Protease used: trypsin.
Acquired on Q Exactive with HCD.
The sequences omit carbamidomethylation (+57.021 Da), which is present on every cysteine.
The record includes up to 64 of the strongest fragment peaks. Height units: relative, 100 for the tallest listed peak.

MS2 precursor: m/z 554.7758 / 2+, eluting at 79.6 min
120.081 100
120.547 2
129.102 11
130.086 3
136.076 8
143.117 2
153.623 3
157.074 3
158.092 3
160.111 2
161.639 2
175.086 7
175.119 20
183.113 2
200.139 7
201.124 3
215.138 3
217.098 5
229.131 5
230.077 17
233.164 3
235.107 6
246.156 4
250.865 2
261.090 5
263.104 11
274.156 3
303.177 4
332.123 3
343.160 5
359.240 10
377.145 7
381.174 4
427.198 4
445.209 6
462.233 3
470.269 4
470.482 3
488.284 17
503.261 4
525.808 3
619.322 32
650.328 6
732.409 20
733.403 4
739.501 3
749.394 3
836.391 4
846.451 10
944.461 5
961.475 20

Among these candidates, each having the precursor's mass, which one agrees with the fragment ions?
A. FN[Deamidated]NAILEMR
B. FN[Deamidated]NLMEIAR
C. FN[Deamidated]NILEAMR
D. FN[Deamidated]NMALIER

Option B.

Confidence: secure, 99%
Assignments: immonium F (120.081) | y1-NH3 (158.092) | y1 (175.119) | y2-NH3 (229.131) | int N[Deamidated]N (230.077) | a2 (235.107) | y2 (246.156) | int ME (261.090) | b2 (263.104) | int N[Deamidated]NL (343.160) | y3 (359.240) | b3 (377.145) | int MEIA (445.209) | y4-H2O (470.269) | y4 (488.284) | y5 (619.322) | y6 (732.409) | y7 (846.451) | y8-NH3 (944.461) | y8 (961.475)